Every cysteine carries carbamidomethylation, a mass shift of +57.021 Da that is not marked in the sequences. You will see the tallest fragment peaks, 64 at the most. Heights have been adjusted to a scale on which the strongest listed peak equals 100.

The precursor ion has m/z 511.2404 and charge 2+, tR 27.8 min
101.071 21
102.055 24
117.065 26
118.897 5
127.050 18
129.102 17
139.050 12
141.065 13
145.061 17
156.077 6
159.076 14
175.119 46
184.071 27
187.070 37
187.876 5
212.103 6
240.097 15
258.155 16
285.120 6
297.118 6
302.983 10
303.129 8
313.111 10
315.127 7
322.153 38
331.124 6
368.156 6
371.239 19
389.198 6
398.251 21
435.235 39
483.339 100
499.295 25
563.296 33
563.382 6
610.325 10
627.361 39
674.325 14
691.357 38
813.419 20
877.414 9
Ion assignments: y1 +R 175.119, y2 +M[+15.9949] 322.153, y3 +I 435.235, y4 +Q 563.296, y5 +Q 691.357, y7 +GE 877.414, b2 +GS 145.061, b4 +GE 331.124, y2-CH4SO 258.155, y3-CH4SO 371.239, y4-CH4SO 499.295, y5-NH3 674.325, y7-CH4SO 813.419, b2-H2O 127.050, b3-H2O 184.071, b4-H2O 313.111, a2 117.065, a4 303.129, int(GE-CO) 159.076, int(GE) 187.070, int(GEQ-H2O) 297.118, int(GEQ) 315.127, immonium Q 101.071, immonium E 102.055
Peptide call: GSGEQQIM[+15.9949]R
Assignment confidence: firm, 99%
Alternatives: none found
Mods: oxidation on M8
Mass error: +0.4 ppm
Share of listed intensity explained: 65%
Protein match: Sushi domain-containing protein 5 (SUSD5, O60279)
Measured neutral mass: 1020.466 Da

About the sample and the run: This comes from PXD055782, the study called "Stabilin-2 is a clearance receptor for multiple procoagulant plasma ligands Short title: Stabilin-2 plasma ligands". Sample from Homo sapiens. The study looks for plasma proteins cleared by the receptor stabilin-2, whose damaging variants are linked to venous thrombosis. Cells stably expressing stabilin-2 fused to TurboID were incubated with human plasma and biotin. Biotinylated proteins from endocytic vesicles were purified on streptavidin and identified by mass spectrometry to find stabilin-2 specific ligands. Experimental condition: material: cultured cells incubated with human plasma; treatment: human plasma and biotin (TurboID proximity labeling); extract: streptavidin pull-down of biotinylated proteins. Digestion: trypsin. The mass spectrometer used was Q Exactive, with HCD as the fragmentation method.